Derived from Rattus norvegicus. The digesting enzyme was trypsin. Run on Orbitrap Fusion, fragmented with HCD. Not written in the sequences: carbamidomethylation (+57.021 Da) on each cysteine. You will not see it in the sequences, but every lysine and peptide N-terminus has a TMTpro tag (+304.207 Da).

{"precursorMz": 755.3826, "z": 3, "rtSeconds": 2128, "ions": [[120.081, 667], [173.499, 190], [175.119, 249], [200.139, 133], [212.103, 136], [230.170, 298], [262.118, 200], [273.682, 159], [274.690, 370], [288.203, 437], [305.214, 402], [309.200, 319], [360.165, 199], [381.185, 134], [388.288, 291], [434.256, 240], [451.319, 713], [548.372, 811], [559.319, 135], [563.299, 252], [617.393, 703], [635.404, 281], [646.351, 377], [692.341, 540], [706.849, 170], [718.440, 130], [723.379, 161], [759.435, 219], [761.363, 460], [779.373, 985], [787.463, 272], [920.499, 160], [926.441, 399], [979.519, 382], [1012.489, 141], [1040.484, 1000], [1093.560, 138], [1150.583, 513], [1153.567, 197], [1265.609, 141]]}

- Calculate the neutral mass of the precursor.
  Taking the proton mass 1.00728 off the m/z and then multiplying by 3 gives 2263.126 Da.

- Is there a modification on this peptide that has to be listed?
  Modified: yes (oxidation on M11).

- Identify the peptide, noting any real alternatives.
    EEESFNIQNSM[+15.9949]SPK (confidence 0.99)

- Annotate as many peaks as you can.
  b6 1040.484, b4 779.373, y2 548.372, y1 451.319, y3-H2O 617.393, immonium F 120.081, b3 692.341, b4-H2O 761.363, whole tag 305.214, b5 926.441, y2^2 274.690, y3-H2O^2 309.200, y3 635.404, b2 563.299, b1 434.256, int(FN) 262.118, b7 1153.567, a6 1012.489, y7-H2O 1093.560, y4-CH4SO 718.440

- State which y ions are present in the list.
  y1, y2 and y3.